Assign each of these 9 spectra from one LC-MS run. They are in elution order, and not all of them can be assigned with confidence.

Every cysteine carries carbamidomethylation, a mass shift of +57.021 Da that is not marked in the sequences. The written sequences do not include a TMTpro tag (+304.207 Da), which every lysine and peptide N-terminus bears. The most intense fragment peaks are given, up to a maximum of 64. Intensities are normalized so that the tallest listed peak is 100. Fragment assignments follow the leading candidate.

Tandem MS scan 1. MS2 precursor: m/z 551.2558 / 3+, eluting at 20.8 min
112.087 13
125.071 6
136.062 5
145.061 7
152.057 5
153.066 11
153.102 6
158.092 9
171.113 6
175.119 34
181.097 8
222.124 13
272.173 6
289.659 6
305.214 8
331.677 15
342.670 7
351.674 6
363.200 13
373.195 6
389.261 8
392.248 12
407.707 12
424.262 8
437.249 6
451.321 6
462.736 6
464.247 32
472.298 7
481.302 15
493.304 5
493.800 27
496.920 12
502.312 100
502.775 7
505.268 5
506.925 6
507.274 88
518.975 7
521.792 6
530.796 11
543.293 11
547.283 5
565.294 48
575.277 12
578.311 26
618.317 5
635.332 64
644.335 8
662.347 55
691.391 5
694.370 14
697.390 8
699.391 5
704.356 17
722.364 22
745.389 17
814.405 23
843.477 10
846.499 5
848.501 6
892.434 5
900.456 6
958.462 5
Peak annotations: 112.087 -> imm. R-NH3 | 145.061 -> internal GS | 158.092 -> y1-NH3 | 175.119 -> y1 | 305.214 -> whole tag | 331.677 -> y6(2+) | 363.200 -> y3 | 373.195 -> y7-H3PO4(2+) | 392.248 -> b1 | 464.247 -> y4 | 507.274 -> b2 | 547.283 -> y5-H2O | 565.294 -> y5 | 578.311 -> b3 | 635.332 -> b4 | 644.335 -> y6-H2O | 662.347 -> y6 | 694.370 -> a5 | 704.356 -> b5-H2O | 722.364 -> b5 | 745.389 -> y7-H3PO4 | 892.434 -> b7-H3PO4
Call: SDAGSST(ph)PTTSTR
Conf.: fairly confident
Alternative assignments: nothing close
Elemental formula: C56[13C]7H108N17[15N]2O30P
Calculated mass: 1650.7423 Da
Intensity explained: 54%
Specificity: one end was not made by the enzyme

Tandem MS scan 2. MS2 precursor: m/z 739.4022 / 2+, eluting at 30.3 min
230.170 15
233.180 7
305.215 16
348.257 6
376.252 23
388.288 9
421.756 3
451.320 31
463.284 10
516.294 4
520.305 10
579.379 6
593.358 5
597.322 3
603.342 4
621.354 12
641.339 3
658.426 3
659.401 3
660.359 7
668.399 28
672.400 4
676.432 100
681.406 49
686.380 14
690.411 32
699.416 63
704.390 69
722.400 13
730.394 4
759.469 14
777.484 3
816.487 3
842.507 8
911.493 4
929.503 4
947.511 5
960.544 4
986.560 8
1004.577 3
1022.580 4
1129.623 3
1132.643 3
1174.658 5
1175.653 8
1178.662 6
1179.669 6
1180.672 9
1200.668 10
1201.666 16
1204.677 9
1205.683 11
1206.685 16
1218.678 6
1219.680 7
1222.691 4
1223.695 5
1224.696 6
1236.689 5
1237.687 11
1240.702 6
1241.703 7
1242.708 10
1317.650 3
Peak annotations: 305.215 -> whole tag | 348.257 -> a1 | 376.252 -> b1 | 451.320 -> y1 | 463.284 -> b2 | 520.305 -> b3 | 579.379 -> y2 | 593.358 -> a4 | 603.342 -> b4-H2O | 621.354 -> b4 | 658.426 -> y3-H2O | 659.401 -> y3-NH3 | 676.432 -> y3 | 690.411 -> precursor-H3PO4(2+) | 704.390 -> b5-H3PO4 | 730.394 -> precursor-H2O(2+) | 759.469 -> y4-H3PO4 | 929.503 -> b7-H3PO4 | 1004.577 -> y7-H3PO4
Call: ASGTT(ph)PQK
Conf.: confident
Alternative assignments: nothing close
Elemental formula: C48[13C]14H107N12[15N]4O22P
Calculated mass: 1476.7835 Da
Intensity explained: 45%
Specificity: one end was not made by the enzyme

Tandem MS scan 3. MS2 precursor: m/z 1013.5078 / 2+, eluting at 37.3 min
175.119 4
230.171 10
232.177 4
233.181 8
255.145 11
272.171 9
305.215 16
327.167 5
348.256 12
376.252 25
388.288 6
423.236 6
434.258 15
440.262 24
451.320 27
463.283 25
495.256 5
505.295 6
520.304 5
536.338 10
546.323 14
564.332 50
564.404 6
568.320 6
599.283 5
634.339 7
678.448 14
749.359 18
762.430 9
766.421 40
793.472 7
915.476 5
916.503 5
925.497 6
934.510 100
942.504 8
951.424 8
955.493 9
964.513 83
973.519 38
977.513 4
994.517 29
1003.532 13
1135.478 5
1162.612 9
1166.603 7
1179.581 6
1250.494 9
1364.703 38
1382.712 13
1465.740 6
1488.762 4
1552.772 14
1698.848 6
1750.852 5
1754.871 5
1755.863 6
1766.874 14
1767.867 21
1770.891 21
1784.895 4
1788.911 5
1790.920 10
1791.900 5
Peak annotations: 175.119 -> y1 | 255.145 -> y2-NH3 | 272.171 -> y2 | 305.215 -> whole tag | 327.167 -> internal PTQ | 348.256 -> a1 | 376.252 -> b1 | 423.236 -> y4-NH3 | 440.262 -> y4 | 463.283 -> b2 | 495.256 -> internal PAPTQ | 536.338 -> a3 | 546.323 -> b3-H2O | 564.332 -> b3 | 568.320 -> y5 | 762.430 -> b5 | 766.421 -> y7 | 916.503 -> y9-H2O | 925.497 -> b6 | 934.510 -> y9 | 964.513 -> precursor-H3PO4(2+) | 994.517 -> b7-H3PO4 | 1003.532 -> y10-H3PO4 | 1162.612 -> b9-H3PO4 | 1166.603 -> y11-H3PO4 | 1364.703 -> y13-H3PO4 | 1465.740 -> y14-H3PO4 | 1488.762 -> b12-H3PO4 | 1552.772 -> y15-H3PO4
Call: ASTPTYS(ph)PAPTQPAPR
Conf.: confident
Alternative assignments: nothing close
Elemental formula: C80[13C]7H138N21[15N]2O30P
Calculated mass: 2024.9893 Da
Intensity explained: 63%
Specificity: one end was not made by the enzyme

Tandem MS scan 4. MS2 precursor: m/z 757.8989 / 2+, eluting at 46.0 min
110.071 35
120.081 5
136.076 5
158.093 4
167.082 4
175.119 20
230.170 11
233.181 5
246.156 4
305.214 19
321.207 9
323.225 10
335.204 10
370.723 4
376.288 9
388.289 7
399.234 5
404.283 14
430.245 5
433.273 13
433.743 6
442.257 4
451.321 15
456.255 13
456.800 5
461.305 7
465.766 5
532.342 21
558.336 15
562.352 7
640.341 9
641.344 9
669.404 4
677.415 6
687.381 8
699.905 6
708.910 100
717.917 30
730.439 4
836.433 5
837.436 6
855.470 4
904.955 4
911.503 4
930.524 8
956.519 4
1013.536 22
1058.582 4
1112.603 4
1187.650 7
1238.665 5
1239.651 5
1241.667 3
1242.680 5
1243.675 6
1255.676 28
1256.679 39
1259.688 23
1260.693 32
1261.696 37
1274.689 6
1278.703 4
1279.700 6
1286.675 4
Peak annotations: 158.093 -> y1-NH3 | 175.119 -> y1 | 246.156 -> y2 | 305.214 -> whole tag | 376.288 -> a1 | 404.283 -> b1 | 461.305 -> b2 | 558.336 -> y5 | 562.352 -> b3 | 687.381 -> y6 | 708.910 -> precursor-H3PO4(2+) | 730.439 -> b5-H3PO4 | 855.470 -> y8-H3PO4 | 930.524 -> b7-H3PO4 | 956.519 -> y9-H3PO4 | 1013.536 -> y10-H3PO4 | 1058.582 -> b8-H3PO4
Call: VGTVS(ph)EAQLAR
Conf.: confident
Alternative assignments: nothing close
Elemental formula: C55[13C]7H109N16[15N]2O23P
Calculated mass: 1513.7826 Da
Intensity explained: 34%
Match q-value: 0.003
Specificity: one end was not made by the enzyme

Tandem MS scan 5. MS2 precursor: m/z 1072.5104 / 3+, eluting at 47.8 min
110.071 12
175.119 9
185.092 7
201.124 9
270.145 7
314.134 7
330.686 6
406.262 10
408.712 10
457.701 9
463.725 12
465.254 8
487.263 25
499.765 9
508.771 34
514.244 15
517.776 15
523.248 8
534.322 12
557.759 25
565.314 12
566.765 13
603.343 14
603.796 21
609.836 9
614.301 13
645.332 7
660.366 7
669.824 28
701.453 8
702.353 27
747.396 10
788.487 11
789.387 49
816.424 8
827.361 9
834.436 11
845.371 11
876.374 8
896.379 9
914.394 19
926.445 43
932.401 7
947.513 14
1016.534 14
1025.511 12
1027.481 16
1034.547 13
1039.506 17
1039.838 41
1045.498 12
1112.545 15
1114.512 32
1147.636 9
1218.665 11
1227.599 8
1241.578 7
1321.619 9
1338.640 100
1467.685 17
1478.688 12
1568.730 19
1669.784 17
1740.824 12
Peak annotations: 110.071 -> imm. H | 175.119 -> y1 | 185.092 -> internal PS | 201.124 -> internal SL | 314.134 -> internal PES | 406.262 -> b1 | 463.725 -> y9(2+) | 487.263 -> y4 | 534.322 -> b2 | 603.343 -> b3-H3PO4 | 645.332 -> y6 | 660.366 -> b4-H3PO4 | 669.824 -> y13(2+) | 702.353 -> y7 | 747.396 -> b5-H3PO4 | 789.387 -> y8 | 827.361 -> b5-H2O | 834.436 -> b6-H3PO4 | 845.371 -> b5 | 914.394 -> b6-H2O | 926.445 -> y9 | 932.401 -> b6 | 947.513 -> b7-H3PO4 | 1025.511 -> y10 | 1027.481 -> b7-H2O | 1034.547 -> b8-H3PO4 | 1045.498 -> b7 | 1112.545 -> y11 | 1114.512 -> b8-H2O | 1147.636 -> b9-H3PO4 | 1218.665 -> b10-H3PO4 | 1227.599 -> b9-H2O | 1241.578 -> y12 | 1321.619 -> y13-NH3 | 1338.640 -> y13 | 1467.685 -> y14 | 1568.730 -> y15 | 1669.784 -> y16 | 1740.824 -> y17
Call: TQS(ph)GSSLSLASAATTEPESVHSGGTPSQR at M+1
Conf.: confident
Alternative assignments: nothing close
Elemental formula: C122[13C]7H214N37[15N]2O54P
Calculated mass: 3213.5111 Da
Intensity explained: 66%
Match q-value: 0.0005

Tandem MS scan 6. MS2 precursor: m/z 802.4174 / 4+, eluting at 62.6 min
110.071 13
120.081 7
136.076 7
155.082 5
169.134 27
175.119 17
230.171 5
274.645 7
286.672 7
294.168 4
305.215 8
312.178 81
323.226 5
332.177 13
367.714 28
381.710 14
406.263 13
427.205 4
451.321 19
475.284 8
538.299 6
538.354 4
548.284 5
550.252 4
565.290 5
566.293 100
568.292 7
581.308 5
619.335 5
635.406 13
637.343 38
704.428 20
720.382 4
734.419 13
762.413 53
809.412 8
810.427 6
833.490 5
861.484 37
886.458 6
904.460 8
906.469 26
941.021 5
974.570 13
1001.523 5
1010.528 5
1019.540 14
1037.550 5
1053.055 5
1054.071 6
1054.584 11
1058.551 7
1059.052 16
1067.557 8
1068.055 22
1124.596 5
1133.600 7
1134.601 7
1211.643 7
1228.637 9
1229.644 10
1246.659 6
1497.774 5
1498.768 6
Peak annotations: 110.071 -> imm. H | 155.082 -> internal GP | 175.119 -> y1 | 294.168 -> y2-H2O | 305.215 -> whole tag | 312.178 -> y2 | 406.263 -> b1 | 427.205 -> y3 | 538.299 -> a2 | 548.284 -> b2-H2O | 550.252 -> y9(2+) | 566.293 -> b2 | 581.308 -> internal PPETR | 619.335 -> y5-H2O | 637.343 -> y5 | 720.382 -> y6-H3PO4 | 734.419 -> a4 | 762.413 -> b4 | 833.490 -> a5 | 861.484 -> b5 | 904.460 -> y8-H3PO4 | 974.570 -> b6 | 1001.523 -> y9-H3PO4 | 1228.637 -> y12-H3PO4 | 1229.644 -> y12-H3PO4 iso1
Call: TCPVVLPPETRPLNGLGPPST(ph)PLDHR at M+2
Conf.: leaning
Alternative assignments: TCPVVLPPET(ph)RPLN(deam)GLGPPSTPLDHR at M+1 (doubtful)

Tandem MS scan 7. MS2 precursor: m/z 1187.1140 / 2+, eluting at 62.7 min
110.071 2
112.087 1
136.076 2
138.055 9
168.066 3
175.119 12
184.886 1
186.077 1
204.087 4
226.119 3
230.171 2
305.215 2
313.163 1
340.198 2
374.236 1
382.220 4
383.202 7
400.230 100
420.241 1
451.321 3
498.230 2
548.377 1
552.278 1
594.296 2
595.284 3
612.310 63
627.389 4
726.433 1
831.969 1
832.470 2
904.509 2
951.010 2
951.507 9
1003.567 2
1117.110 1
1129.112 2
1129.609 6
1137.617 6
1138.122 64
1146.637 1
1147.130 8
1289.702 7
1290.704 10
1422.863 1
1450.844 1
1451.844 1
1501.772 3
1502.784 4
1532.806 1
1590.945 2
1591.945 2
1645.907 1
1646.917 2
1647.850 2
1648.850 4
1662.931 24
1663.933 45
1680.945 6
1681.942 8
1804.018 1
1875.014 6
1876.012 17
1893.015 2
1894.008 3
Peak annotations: 112.087 -> imm. R-NH3 | 175.119 -> y1 | 226.119 -> internal PQ | 305.215 -> whole tag | 382.220 -> y3-H2O | 383.202 -> y3-NH3 | 400.230 -> y3 | 498.230 -> y4-NH3 | 594.296 -> y5-H2O | 595.284 -> y5-NH3 | 612.310 -> y5 | 627.389 -> b3-H3PO4 | 831.969 -> b13-H3PO4(2+) | 832.470 -> b13-H3PO4(2+) iso1 | 951.010 -> y17(2+) | 951.507 -> y17(2+) iso1 | 1137.617 -> precursor-H3PO4(2+) | 1138.122 -> precursor-H3PO4(2+) iso1 | 1450.844 -> b11-H3PO4 | 1451.844 -> b11-H3PO4 iso1 | 1647.850 -> y15 | 1648.850 -> y15 iso1 | 1662.931 -> b13-H3PO4 | 1663.933 -> b13-H3PO4 iso1 | 1875.014 -> b15-H3PO4 | 1876.012 -> b15-H3PO4 iso1
Call: S(ph)PRPAGPQLFLPDPDPQR at M+1
Conf.: fairly confident
Alternative assignments: nothing close
Elemental formula: C97[13C]7H164N27[15N]2O32P
Calculated mass: 2371.2010 Da
Intensity explained: 77%
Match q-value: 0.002

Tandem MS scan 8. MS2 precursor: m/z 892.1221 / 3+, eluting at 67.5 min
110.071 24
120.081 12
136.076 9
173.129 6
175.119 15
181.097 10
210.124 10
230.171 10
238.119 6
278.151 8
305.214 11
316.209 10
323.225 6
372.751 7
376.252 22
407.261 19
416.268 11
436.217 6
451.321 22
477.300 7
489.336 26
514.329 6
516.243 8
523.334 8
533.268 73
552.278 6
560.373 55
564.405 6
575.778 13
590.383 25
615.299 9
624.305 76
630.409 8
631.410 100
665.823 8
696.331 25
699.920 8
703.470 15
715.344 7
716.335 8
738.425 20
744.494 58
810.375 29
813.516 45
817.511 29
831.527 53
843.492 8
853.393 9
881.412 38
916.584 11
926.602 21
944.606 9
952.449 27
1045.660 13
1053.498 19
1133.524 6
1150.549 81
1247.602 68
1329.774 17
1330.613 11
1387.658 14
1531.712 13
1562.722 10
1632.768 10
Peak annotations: 136.076 -> imm. Y | 175.119 -> y1 | 305.214 -> whole tag | 376.252 -> b1 | 436.217 -> y4 | 489.336 -> b2 | 516.243 -> y5-NH3 | 533.268 -> y5 | 552.278 -> internal PPTAAN | 560.373 -> b3 | 575.778 -> y11(2+) | 615.299 -> y12-H2O(2+) | 624.305 -> y12(2+) | 631.410 -> b4 | 665.823 -> y13-H3PO4(2+) | 696.331 -> y6 | 744.494 -> b5 | 810.375 -> y7 | 813.516 -> b6-H2O | 831.527 -> b6 | 881.412 -> y8 | 926.602 -> b7-H2O | 944.606 -> b7 | 952.449 -> y9 | 1045.660 -> b8 | 1053.498 -> y10 | 1133.524 -> y11-NH3 | 1150.549 -> y11 | 1247.602 -> y12 | 1329.774 -> b12-H3PO4 | 1387.658 -> y14-H3PO4 | 1531.712 -> y16-H3PO4 | 1632.768 -> y17-H3PO4
Call: ALAALSLTGSGT(ph)PPTAANYPSSSR
Conf.: leaning
Alternative assignments: ALAALSLTGS(ph)GTPPTAANYPSSSR (doubtful)
Positional isomers that this scan does not fully resolve.

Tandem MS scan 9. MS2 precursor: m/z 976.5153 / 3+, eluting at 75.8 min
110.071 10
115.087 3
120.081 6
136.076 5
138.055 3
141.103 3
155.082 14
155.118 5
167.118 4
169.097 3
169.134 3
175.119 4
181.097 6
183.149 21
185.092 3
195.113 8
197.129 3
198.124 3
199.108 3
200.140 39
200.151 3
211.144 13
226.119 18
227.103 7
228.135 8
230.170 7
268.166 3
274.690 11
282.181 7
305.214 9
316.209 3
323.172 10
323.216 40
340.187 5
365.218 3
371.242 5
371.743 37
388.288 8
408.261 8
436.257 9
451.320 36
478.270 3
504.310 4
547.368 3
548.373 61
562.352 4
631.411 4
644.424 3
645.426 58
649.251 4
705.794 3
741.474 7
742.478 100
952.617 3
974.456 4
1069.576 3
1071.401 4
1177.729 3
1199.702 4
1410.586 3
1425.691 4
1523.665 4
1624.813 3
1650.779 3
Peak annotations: nothing assigned
Call: unknown

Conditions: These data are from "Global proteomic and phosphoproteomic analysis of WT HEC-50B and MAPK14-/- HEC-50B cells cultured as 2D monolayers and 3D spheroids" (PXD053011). Taxon: Homo sapiens. The protease here was trypsin. The peptide ions were fragmented by HCD; the mass spectrometer was Orbitrap Exploris 480.